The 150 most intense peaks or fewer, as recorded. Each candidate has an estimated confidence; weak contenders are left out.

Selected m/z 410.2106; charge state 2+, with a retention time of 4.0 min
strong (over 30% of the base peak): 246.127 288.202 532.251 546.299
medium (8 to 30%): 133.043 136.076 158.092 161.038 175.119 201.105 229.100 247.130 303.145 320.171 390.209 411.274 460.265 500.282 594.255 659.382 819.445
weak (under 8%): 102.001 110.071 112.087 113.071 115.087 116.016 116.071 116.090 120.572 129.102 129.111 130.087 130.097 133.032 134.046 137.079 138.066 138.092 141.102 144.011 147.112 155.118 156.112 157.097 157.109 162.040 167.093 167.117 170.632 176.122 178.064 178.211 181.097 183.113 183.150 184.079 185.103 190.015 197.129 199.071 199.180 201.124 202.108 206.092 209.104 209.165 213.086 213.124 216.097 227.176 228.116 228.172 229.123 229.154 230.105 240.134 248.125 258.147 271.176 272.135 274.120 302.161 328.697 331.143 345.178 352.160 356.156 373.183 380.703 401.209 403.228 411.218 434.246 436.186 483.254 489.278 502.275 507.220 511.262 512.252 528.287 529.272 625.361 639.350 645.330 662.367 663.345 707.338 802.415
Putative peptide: C[Carbamidomethyl]IGVTNR
How sure: secure, 99%
PTMs: carbamidomethylation on C1
Elemental formula: C32H58N12O11S
Calculated monoisotopic mass: 818.4069 Da
Matched intensity: 46%
Precursor neutral mass: 818.407 Da
Annotation:
546.299 → y5
246.127 → a2
303.145 → a3
175.119 → y1
133.043 → a1
390.209 → y3
158.092 → y1-NH3
247.130 → a2 iso1
659.382 → y6
373.183 → y3-NH3
489.278 → y4
529.272 → y5-NH3
272.135 → y2-NH3
331.143 → b3
129.102 → int(GV-CO)
112.087 → Imm-R-NH3
274.120 → b2
258.147 → int(GVT)
216.097 → int(TN)
183.113 → int(VT-H2O)
176.122 → y1 iso1
157.097 → int(GV)
401.209 → p-H2O++
528.287 → y5-H2O
157.109 → y1-H2O
240.134 → int(GVT-H2O)
201.124 → int(VT)
134.046 → a1 iso1

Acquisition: Cleavage enzyme: trypsin. Instrument for these spectra: Orbitrap Fusion Lumos.